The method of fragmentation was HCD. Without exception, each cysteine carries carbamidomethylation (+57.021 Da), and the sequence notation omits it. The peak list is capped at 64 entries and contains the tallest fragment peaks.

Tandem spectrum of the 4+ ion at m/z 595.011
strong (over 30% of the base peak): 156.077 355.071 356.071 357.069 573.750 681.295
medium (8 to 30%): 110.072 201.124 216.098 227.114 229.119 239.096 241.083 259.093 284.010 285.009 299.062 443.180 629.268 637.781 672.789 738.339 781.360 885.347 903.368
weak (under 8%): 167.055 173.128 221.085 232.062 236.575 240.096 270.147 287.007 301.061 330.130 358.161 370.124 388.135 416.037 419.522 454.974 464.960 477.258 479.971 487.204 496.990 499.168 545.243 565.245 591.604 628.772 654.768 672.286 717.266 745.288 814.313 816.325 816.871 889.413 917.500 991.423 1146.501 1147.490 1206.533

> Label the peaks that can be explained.
573.75 (y(11)++) | 681.30 (y(13)++) | 156.08 (y(1)) | 629.27 (y(12)-NH3++) | 201.12 (a(2)) | 229.12 (b(2)) | 885.35 (b(8)-H2O) | 227.11 (y(2)) | 259.09 (internal EE) | 241.08 (internal EE-H2O) | 903.37 (b(8)) | 637.78 (y(12)++) | 110.07 (imm. H) | 781.36 (y(15)++) | 672.79 (y(13)-NH3++) | 216.10 (internal SQ) | 628.77 (y(12)-H2O++) | 370.12 (internal EEE-H2O) | 477.26 (y(4)) | 745.29 (b(6)) | 388.14 (internal EEE) | 545.24 (y(10)++) | 816.87 (y(16)++) | 487.20 (b(4)) | 816.33 (b(7)) | 672.29 (y(13)-H2O++) | 358.16 (b(3)) | 1146.50 (y(11)) | 330.13 (internal EEA)

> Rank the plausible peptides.
VEEEEEASLSQGGESSHDHIAH
Est. probability: 99%